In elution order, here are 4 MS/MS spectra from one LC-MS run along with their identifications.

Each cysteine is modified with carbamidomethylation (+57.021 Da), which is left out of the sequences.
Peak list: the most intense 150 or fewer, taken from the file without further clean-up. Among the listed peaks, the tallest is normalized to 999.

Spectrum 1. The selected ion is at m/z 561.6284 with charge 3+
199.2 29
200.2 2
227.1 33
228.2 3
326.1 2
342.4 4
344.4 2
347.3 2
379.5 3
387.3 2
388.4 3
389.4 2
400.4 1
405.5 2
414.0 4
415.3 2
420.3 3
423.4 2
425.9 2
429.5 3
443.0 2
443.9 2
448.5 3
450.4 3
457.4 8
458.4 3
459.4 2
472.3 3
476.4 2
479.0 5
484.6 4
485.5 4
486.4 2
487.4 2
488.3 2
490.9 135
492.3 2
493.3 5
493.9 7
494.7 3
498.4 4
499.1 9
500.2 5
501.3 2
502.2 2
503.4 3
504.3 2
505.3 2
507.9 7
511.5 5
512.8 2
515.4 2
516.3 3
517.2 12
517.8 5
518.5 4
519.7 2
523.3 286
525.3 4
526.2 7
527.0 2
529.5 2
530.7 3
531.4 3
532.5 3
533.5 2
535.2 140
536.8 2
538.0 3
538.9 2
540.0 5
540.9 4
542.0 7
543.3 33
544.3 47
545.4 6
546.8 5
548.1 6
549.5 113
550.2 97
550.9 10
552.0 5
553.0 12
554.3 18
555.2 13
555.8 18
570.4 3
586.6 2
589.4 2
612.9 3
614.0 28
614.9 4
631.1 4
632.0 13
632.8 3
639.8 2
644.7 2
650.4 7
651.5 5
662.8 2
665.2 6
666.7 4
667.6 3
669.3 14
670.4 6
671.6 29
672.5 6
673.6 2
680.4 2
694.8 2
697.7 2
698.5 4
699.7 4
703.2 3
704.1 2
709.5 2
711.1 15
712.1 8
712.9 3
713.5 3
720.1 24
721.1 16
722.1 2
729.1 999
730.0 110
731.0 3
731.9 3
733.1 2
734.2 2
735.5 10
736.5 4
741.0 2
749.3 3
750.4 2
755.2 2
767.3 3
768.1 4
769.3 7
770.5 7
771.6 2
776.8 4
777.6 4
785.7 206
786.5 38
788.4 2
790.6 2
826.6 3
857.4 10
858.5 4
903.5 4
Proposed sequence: ILDDIQKSTDMYIK (90%)
Calculated mass: 1681.8597 Da
Precursor error: +2.2 ppm
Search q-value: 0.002
Neutral mass: 1681.863 Da
Peak assignments: 729.1 y_12 2+; 785.7 y_13 2+; 227.1 b_2; 671.6 y_11 2+; 199.2 a_2; 614.0 y_10 2+

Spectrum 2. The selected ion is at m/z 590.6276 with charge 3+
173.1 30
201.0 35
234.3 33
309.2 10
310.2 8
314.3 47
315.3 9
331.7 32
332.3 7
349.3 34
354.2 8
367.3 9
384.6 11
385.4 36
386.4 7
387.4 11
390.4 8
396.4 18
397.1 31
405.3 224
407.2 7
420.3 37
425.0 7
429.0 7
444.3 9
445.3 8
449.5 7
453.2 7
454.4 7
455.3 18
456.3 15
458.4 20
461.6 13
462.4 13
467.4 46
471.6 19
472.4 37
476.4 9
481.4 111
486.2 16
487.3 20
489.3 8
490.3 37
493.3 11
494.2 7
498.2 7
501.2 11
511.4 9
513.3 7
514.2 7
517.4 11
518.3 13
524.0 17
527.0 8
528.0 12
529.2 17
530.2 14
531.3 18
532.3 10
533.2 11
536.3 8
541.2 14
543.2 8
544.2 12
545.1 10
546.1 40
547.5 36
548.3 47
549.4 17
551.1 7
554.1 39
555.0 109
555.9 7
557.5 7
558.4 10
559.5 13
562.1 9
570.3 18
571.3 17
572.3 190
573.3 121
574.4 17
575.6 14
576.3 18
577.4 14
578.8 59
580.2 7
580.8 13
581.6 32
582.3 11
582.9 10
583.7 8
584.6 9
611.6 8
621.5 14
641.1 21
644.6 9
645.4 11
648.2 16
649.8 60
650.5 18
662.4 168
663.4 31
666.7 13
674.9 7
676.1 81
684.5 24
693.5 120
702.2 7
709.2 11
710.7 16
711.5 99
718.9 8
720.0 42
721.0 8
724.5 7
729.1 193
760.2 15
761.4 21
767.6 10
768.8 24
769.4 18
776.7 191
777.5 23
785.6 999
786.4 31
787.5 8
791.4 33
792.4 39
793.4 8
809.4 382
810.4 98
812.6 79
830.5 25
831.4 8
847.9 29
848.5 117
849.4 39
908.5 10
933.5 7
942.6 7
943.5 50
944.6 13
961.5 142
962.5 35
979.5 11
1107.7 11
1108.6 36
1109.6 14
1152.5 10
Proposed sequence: SILASGFDGIFNQADSK (99%)
Calculated mass: 1768.8632 Da
Precursor error: -1.2 ppm
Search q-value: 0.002
Neutral mass: 1768.861 Da
Peak assignments: 785.6 y_15 2+; 809.4 y_7; 405.3 y_7 2+; 729.1 y_14 2+; 776.7 y_15-H2O 2+; 662.4 y_6; 961.5 b_10; 693.5 y_13 2+; 848.5 b_9; 481.4 b_10 2+ or y_9-H2O 2+; 555.0 b_11 2+; 711.5 b_14 2+; 810.4 y_7 13C; 676.1 b_13 2+; 812.6 b_16 2+; 649.8 y_12 2+; 943.5 b_10-H2O; 314.3 b_3; 548.3 y_5; 849.4 b_9 13C; 792.4 y_7-NH3; 490.3 y_9 2+; 420.3 y_4; 1108.6 b_11; 201.0 b_2; 349.3 y_3; 234.3 y_2; 331.7 y_6 2+; 663.4 y_6 13C; 173.1 a_2; 830.5 b_9-H2O; 549.4 y_5 13C; 1109.6 b_11 13C; 944.6 b_10-H2O 13C; 831.4 b_9-H2O 13C; 793.4 y_7-NH3 13C

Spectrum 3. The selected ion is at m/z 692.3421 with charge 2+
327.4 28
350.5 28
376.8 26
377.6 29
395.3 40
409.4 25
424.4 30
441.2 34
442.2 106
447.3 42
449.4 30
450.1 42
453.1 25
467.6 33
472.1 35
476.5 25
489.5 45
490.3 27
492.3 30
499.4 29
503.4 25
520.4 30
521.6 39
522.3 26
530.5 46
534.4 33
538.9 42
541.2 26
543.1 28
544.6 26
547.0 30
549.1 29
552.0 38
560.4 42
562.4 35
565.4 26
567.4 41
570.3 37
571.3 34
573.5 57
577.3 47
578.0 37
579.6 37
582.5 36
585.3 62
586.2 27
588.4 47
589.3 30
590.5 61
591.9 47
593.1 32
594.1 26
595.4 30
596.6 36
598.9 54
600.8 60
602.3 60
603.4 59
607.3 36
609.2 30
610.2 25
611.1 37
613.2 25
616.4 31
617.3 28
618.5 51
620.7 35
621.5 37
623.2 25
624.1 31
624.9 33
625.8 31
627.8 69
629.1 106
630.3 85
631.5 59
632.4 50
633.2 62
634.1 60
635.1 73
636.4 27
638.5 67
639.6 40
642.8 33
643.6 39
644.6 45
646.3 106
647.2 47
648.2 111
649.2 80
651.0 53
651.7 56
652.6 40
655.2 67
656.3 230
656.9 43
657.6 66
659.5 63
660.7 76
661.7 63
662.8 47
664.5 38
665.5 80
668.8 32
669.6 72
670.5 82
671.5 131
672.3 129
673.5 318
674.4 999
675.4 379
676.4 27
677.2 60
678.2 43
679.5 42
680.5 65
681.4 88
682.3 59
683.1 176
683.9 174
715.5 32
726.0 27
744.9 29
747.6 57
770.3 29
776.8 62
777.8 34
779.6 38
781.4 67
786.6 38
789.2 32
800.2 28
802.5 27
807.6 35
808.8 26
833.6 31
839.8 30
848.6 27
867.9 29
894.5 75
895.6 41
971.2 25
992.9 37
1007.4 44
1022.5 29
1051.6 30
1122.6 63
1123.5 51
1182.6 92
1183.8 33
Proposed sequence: NFDLFDSVIADK (90%)
Calculated mass: 1382.6718 Da
Precursor error: -1.6 ppm
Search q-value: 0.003
Neutral mass: 1382.670 Da
Peak assignments: 683.1 precursor-H2O 2+; 1051.6 b_9; 490.3 b_4

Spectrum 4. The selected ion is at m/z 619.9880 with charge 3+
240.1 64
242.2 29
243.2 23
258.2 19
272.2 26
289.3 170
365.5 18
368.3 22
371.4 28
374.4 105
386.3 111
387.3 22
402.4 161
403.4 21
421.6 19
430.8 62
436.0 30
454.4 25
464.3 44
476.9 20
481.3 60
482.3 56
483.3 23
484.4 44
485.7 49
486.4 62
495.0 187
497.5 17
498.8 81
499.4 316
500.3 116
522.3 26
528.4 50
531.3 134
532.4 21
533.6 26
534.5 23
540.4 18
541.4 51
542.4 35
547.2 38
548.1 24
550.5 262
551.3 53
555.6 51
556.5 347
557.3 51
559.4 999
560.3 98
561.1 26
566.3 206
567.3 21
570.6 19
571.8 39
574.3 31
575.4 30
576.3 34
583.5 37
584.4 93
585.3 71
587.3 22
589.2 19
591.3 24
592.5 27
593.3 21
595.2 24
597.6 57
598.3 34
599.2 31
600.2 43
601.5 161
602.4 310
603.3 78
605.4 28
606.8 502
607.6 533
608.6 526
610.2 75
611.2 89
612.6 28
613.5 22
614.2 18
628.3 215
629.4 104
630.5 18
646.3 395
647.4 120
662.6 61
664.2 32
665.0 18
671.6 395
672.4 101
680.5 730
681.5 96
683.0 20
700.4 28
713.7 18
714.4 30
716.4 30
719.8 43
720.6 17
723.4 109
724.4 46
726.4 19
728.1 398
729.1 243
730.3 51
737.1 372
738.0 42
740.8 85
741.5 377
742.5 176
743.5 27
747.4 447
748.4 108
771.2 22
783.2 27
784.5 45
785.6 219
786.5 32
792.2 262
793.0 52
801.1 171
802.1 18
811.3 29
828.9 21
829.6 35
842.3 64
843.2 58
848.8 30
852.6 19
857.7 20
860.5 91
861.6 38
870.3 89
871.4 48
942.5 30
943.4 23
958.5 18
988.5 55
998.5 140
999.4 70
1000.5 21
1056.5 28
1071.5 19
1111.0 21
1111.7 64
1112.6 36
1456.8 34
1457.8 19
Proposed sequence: GSIQIEIEQLTDEINR (99%)
Calculated mass: 1856.9480 Da
Precursor error: -3.1 ppm
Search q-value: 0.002
Neutral mass: 1856.942 Da
Peak assignments: 559.4 y_9 2+; 680.5 y_11 2+; 606.8 b_11 2+; 747.4 y_6; 646.3 y_5; 671.6 y_11-H2O 2+; 741.5 b_7; 737.1 y_12 2+; 556.5 b_10 2+; 499.4 b_5; 550.5 y_9-H2O 2+; 792.2 y_13-H2O 2+; 785.6 b_14 2+; 628.3 b_6; 495.0 y_8 2+; 742.5 b_7 13C; 801.1 y_13 2+; 289.3 y_2; 402.4 y_3; 998.5 b_9; 531.3 y_4; 647.4 y_5 13C; 500.3 b_5 13C; 386.3 b_4; 723.4 b_7-H2O; 748.4 y_6 13C; 374.4 y_6 2+; 629.4 b_6 13C; 860.5 y_7; 611.2 b_6-NH3; 870.3 b_8; 999.4 b_9 13C; 1111.7 b_10; 481.3 b_5-H2O; 988.5 y_8; 871.4 b_8 13C; 861.6 y_7 13C; 1112.6 b_10 13C; 1456.8 b_13; 387.3 b_4 13C; 532.4 y_4 13C; 403.4 y_3 13C; 1457.8 b_13 13C; 258.2 b_3

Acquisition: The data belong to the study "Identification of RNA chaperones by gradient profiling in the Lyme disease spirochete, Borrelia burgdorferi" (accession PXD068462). The sample material stems from Borreliella burgdorferi. Recorded for this sample: run type: fraction series; strain: B31-5A4; material: cell lysate; medium: BSK-II medium; extract: glycerol gradient 10-40% fraction; fraction: fraction 2. Digestion enzyme: trypsin. Mass spectrometer: LTQ Orbitrap Velos. Fragmentation method: CID. Fragment tolerance: 0.5 m/z.